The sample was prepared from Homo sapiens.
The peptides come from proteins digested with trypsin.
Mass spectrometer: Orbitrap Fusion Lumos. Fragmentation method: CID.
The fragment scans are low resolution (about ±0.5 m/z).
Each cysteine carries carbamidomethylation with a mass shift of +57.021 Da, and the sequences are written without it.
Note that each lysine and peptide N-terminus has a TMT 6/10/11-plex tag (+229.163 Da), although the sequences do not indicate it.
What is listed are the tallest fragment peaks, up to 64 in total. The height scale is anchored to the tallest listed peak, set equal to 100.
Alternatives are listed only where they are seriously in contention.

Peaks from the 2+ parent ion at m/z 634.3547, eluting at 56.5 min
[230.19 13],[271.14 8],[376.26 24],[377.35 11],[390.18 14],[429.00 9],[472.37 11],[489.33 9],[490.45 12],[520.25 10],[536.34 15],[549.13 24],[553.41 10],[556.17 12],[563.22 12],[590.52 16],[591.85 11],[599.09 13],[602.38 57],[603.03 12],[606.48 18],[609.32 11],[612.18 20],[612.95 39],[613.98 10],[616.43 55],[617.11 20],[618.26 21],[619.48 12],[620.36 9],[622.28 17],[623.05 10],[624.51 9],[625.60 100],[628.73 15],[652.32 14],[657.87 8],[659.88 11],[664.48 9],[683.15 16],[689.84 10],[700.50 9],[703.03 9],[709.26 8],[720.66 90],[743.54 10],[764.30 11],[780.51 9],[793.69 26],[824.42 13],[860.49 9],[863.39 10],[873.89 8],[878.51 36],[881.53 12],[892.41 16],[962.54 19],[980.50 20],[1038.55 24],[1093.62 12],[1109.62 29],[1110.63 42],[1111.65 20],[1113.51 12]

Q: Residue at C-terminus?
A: Arginine, written R.

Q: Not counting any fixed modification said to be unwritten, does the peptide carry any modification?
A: No.

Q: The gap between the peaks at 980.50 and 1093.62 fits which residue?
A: The step is 113.12; leucine or isoleucine (L/I) has residue mass 113.08 and matches it.

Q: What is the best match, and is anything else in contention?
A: CYVGATVLR
Est. probability: 0.99

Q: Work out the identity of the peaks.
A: {"b1": 390.18, "b2": 553.41, "y6": 616.43, "precursor-H2O++": 625.60, "b3": 652.32, "b4": 709.26, "b5": 780.51, "y8-H2O": 860.49, "b6-H2O": 863.39, "y8": 878.51, "b6": 881.53, "b7-H2O": 962.54, "b7": 980.50, "b8": 1093.62}

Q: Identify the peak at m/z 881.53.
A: Peak at m/z 881.53, assigned b6: the first 6 residues (CYVGAT), charge 1+.

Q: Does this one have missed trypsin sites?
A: No site was missed.

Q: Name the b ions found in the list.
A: b1, b2, b3, b4, b5, b6, b7 and b8.

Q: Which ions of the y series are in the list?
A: y6 and y8.